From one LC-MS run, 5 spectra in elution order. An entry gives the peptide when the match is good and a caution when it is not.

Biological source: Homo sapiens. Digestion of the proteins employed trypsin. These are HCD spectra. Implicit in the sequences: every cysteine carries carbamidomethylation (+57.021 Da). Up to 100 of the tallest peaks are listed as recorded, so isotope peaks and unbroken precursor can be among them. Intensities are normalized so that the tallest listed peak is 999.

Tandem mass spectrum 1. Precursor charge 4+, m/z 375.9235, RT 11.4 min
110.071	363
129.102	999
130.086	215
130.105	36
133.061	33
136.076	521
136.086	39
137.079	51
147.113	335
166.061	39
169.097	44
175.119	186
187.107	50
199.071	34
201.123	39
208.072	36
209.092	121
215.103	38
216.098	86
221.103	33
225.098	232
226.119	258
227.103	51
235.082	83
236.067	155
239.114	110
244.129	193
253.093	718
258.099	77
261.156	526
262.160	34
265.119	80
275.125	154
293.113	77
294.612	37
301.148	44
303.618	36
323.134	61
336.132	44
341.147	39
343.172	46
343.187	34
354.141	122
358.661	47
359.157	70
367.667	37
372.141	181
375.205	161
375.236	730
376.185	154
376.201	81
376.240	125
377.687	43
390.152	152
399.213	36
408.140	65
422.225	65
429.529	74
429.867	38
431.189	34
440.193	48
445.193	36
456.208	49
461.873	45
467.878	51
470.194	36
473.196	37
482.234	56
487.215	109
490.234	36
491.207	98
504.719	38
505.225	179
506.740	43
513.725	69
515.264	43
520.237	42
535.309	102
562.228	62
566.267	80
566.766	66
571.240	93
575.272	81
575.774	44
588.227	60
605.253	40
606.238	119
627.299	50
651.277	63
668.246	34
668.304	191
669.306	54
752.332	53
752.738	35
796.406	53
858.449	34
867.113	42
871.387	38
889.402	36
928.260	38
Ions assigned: [(147.11, "y1 +K"), (261.16, "y2 +N"), (505.23, "y4 +EN[Deamidated]"), (456.21, "y7^2 +DKY"), (429.53, "y10^3 +HHT"), (215.10, "b2 +VD"), (129.10, "y1-H2O"), (130.09, "y1-NH3"), (244.13, "y2-NH3"), (359.16, "y3-NH3"), (487.22, "y4-H2O"), (187.11, "a2"), (336.13, "HTD-H2O internal"), (354.14, "HTD internal"), (390.15, "DHH internal"), (408.14, "YEN[Deamidated] internal"), (482.23, "HTDK internal"), (110.07, "imm(H)"), (136.08, "imm(Y)"), (130.11, "y1-H2O iso1"), (137.08, "imm(Y) iso1"), (262.16, "y2 iso1"), (429.87, "y10^3 iso1")]
Top candidate: VDHHTDKYEN[Deamidated]NK
ID confidence: 0.95
Chemical formula: C63H93N19O24; Theoretical neutral mass: 1499.6641 Da; Cleavages seen: 5 of 11; Protein: Coagulation factor XIII A chain (F13A1, P00488); Location: 63-74; Taxon: Homo sapiens; Neutral mass: 1499.665 Da

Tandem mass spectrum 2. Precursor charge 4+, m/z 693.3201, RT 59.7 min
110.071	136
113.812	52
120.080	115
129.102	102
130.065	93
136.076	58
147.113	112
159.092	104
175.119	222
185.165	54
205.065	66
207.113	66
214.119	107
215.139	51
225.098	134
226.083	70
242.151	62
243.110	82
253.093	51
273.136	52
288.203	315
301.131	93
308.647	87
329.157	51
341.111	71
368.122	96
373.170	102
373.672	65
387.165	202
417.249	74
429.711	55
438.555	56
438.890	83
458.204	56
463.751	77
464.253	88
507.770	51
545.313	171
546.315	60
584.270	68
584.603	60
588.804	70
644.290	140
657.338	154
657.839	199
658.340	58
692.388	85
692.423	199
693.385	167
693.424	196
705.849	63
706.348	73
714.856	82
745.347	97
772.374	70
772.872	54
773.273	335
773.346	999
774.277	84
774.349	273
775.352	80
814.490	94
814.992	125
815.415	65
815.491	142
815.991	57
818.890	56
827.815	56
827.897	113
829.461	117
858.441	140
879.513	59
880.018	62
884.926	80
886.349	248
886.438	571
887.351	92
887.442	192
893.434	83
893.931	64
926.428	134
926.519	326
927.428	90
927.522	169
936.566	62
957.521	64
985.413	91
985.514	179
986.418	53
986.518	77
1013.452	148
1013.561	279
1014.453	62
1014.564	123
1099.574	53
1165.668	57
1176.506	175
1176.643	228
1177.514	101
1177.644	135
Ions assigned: [(175.12, "y1 +R"), (288.20, "y2 +I"), (417.25, "y3 +E"), (545.31, "y4 +Q"), (463.75, "y7^2 +PHF"), (588.80, "y9^2 +YS"), (657.34, "y10^2 +H"), (438.56, "y10^3"), (714.86, "y11^2 +N[Deamidated]"), (329.16, "b3 +DGR"), (458.20, "b4 +E"), (644.29, "b5 +W"), (387.17, "b6^2 +E"), (705.85, "y11-H2O^2"), (110.07, "imm(H)"), (120.08, "imm(F)"), (136.08, "imm(Y)"), (159.09, "imm(W)"), (438.89, "y10^3 iso1"), (464.25, "y7^2 iso1"), (546.32, "y4 iso1"), (657.84, "y10^2 iso1"), (658.34, "y10^2 iso2"), (706.35, "y11-H2O^2 iso1")]
Top candidate: DGREWEIVNQDN[Deamidated]HYSPHFQEIR
ID confidence: 0.55
Other candidates: DGREWEIVN[Deamidated]QDNHYSPHFQEIR (0.30); DGREWEIVNQ[Deamidated]DNHYSPHFQEIR (0.10)
Protein: Dopamine beta-hydroxylase (DBH, P09172); Location: 427-448; Taxon: Homo sapiens; Neutral mass: 2769.251 Da

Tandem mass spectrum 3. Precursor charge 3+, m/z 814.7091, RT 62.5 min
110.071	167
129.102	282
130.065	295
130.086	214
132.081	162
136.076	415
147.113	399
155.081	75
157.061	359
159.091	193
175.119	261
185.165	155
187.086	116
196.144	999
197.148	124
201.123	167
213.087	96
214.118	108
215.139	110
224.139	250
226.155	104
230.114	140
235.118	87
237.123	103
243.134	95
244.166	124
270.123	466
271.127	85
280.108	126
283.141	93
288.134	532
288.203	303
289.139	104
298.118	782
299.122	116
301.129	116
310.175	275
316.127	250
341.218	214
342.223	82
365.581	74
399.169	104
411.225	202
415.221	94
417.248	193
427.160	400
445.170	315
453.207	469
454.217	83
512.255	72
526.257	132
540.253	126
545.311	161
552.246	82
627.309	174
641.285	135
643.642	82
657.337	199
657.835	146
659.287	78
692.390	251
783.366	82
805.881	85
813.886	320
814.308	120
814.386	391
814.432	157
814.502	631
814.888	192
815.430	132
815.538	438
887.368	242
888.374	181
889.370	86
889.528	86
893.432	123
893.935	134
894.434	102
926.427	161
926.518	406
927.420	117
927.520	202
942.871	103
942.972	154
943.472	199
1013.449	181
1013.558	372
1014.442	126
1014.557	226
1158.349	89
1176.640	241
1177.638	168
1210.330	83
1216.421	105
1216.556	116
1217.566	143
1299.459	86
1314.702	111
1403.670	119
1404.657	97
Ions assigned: [(175.12, "y1 +R"), (288.20, "y2 +I"), (417.25, "y3 +E"), (545.31, "y4 +Q"), (692.39, "y5 +F"), (415.22, "y6^2 +H"), (316.13, "b2 +EW"), (445.17, "b3 +E"), (657.34, "b5 +IV"), (1013.45, "b16^2"), (298.12, "b2-H2O"), (427.16, "b3-H2O"), (540.25, "b4-H2O"), (288.13, "a2"), (110.07, "imm(H)"), (136.08, "imm(Y)"), (159.09, "imm(W)"), (289.14, "a2 iso1"), (299.12, "b2-H2O iso1")]
Top candidate: EWEIVNQDN[Deamidated]HYSPHFQEIR
ID confidence: 0.45
Other candidates: EWEIVN[Deamidated]QDNHYSPHFQEIR (0.30); EWEIVNQ[Deamidated]DNHYSPHFQEIR (0.15)
Protein: Dopamine beta-hydroxylase (DBH, P09172); Location: 430-448; Taxon: Homo sapiens; Neutral mass: 2441.105 Da

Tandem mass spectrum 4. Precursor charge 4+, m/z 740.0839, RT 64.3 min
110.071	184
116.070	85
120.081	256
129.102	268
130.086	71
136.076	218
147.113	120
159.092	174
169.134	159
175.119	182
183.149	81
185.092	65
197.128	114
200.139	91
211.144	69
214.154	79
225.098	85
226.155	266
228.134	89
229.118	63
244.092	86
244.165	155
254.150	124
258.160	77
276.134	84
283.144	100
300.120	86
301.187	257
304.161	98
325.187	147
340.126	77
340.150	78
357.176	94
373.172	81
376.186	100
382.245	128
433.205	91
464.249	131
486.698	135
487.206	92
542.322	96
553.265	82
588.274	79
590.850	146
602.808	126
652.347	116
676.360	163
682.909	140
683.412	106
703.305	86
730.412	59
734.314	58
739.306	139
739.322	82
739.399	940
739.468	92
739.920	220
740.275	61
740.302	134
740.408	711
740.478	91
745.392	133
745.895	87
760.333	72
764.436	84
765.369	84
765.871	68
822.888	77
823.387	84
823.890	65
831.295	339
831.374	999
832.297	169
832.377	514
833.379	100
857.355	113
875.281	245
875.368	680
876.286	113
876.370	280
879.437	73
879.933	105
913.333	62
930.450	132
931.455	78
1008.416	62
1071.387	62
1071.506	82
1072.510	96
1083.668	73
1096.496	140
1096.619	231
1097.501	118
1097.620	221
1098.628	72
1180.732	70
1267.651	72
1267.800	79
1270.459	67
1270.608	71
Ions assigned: [(175.12, "y1 +R"), (304.16, "y2 +E"), (433.21, "y3 +E"), (373.17, "b3 +KED"), (486.70, "b10^2"), (110.07, "imm(H)"), (120.08, "imm(F)")]
Top candidate: KEDGSADGDPVQIDFIDSHVPGEDEER selected as M+1
ID confidence: 0.90
Chemical formula: C123H186N34O51; Theoretical neutral mass: 2955.3006 Da; Cleavages seen: 5 of 26; Protein: Leucine-rich repeat and calponin homology domain-containing protein 4 (LRCH4, O75427); Location: 342-368; Taxon: Homo sapiens; Neutral mass: 2956.306 Da (M+1 peak)

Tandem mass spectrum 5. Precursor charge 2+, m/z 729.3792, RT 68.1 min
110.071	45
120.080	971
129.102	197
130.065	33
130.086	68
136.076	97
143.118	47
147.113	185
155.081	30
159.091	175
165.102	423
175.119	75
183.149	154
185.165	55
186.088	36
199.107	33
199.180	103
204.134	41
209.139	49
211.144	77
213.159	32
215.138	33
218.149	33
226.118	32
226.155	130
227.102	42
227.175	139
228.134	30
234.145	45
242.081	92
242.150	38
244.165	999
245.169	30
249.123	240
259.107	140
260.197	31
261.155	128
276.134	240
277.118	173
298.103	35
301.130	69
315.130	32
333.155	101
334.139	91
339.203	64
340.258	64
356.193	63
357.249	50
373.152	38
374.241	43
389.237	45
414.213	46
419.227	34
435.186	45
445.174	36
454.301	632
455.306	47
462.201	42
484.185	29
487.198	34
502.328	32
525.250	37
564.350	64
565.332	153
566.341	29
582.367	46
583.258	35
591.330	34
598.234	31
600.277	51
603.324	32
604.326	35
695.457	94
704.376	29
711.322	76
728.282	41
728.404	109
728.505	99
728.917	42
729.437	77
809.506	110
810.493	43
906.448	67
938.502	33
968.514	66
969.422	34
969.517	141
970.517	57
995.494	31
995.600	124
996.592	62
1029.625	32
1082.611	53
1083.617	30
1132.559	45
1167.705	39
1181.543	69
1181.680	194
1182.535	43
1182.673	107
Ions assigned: [(147.11, "y1 +K"), (244.17, "y2 +P"), (357.25, "y3 +L"), (454.30, "y4 +P"), (582.37, "y5 +Q"), (276.13, "b2 +FQ"), (333.16, "b3 +G"), (462.20, "b4 +E"), (129.10, "y1-H2O"), (130.09, "y1-NH3"), (226.16, "y2-H2O"), (565.33, "y5-NH3"), (259.11, "b2-NH3"), (445.17, "b4-NH3"), (183.15, "PL-CO internal"), (186.09, "QG internal"), (211.14, "PL internal"), (226.12, "QP internal"), (228.13, "NL internal"), (242.15, "LQ internal"), (301.13, "WN internal"), (315.13, "QGE internal"), (339.20, "LQP internal"), (356.19, "NLQ internal"), (373.15, "GEW internal"), (414.21, "WNL internal"), (120.08, "imm(F)"), (159.09, "imm(W)"), (245.17, "y2 iso1"), (455.31, "y4 iso1")]
Top candidate: FQGEWNLQPLPK selected as M+1
ID confidence: 0.50
Other candidates: FQGEWN[Deamidated]LQPLPK (0.40)
Protein: Dopamine beta-hydroxylase (DBH, P09172); Location: 573-584; Taxon: Homo sapiens; Neutral mass: 1456.744 Da (M+1 peak)